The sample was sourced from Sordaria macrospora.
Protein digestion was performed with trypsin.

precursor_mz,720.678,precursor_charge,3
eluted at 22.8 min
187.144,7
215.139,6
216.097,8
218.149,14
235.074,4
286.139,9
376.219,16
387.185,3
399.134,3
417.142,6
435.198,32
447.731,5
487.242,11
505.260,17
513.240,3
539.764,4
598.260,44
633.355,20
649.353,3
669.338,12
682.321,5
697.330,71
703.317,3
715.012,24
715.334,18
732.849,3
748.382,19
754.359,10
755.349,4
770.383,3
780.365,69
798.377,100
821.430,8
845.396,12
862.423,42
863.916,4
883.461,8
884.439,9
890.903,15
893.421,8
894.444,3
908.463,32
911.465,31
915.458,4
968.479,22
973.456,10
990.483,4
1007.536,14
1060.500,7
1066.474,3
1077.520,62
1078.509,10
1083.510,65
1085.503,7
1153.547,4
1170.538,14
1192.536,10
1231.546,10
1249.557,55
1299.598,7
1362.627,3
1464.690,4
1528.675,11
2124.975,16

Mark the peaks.
187.144	TL-CO internal
215.139	TL internal
216.097	SQ internal
218.149	y2
286.139	LGD internal
376.219	y4
387.185	TLGD internal
435.198	b3
505.260	y5
598.260	b4
633.355	y6
669.338	a5
697.330	b5
748.382	y7
770.383	a6
780.365	b6-H2O
798.377	b6
845.396	y8-NH3
862.423	y8
883.461	a7
894.444	b7-NH3
911.465	b7
968.479	b8
973.456	y9-NH3
990.483	y9
1060.500	y10-NH3
1066.474	b9-NH3
1077.520	y10
1083.510	b9
1170.538	b10
1192.536	y11
1231.546	y12-H2O
1249.557	y12

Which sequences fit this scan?
#1 RYDYVTLGDSQNDKEGTAK (0.99)

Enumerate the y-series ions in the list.
y2, y4, y5, y6, y7, y8, y9, y10, y11 and y12.